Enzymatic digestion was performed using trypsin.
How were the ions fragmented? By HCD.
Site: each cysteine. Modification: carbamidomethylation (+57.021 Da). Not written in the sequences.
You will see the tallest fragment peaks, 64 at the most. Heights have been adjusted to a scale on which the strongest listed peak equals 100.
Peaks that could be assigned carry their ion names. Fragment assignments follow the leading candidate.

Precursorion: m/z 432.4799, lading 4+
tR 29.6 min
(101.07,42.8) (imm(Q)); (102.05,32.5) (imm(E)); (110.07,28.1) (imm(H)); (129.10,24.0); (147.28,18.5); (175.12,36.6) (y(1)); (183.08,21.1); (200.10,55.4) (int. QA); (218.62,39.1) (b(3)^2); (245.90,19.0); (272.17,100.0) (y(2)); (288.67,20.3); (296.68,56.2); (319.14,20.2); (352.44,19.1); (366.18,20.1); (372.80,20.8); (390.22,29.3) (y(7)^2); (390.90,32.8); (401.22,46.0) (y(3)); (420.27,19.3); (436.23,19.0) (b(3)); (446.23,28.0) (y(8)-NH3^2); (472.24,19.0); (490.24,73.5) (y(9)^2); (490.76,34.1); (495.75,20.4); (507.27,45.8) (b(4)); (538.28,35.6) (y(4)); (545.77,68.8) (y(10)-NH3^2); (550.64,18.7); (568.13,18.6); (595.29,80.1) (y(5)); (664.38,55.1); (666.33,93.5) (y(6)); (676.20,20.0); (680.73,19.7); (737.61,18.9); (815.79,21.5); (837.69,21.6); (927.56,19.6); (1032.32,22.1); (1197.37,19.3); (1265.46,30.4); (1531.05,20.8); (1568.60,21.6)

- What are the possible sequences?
    [+42.0106]-KHQALQAEIAGHEPR	99%

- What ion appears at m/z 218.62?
  m/z 218.62 is due to b(3)^2, that is, the first 3 residues (KHQ), charge 2+.